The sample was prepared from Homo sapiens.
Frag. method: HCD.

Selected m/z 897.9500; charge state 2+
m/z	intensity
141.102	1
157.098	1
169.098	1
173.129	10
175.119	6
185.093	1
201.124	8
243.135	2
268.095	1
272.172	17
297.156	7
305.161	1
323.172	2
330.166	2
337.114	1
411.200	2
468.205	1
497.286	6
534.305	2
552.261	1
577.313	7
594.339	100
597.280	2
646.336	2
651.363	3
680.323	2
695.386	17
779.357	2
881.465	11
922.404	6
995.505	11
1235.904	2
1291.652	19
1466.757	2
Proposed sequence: SLESSPAQNWTPPQPR
Confidence in the match: 90%
Elemental formula: C78H119N23O26
Mass error: +8.8 ppm
Bonds covered: 10 of 15
Source protein: ADP-ribosylation factor GTPase-activating protein 1 (ARFGAP1, Q8N6T3)
Organism: Homo sapiens
Residues whose order the peaks leave open: S1-L2, P6-Q8, P13-Q14
Assignments: 594.339 (y5), 1291.652 (y11), 695.386 (y6), 272.172 (y2), 881.465 (y7), 995.505 (y8), 173.129 (a2), 201.124 (b2), 577.313 (y5-NH3), 297.156 (int(PAQ)), 175.119 (y1), 497.286 (y4), 323.172 (int(PPQ)), 411.200 (int(PAQN)), 330.166 (b3), 243.135 (int(LE)), 597.280 (int(PAQNW)), 646.336 (y11^2), 185.093 (int(SP)), 169.098 (int(PA)), 157.098 (int(SP-CO)), 141.102 (int(PA-CO))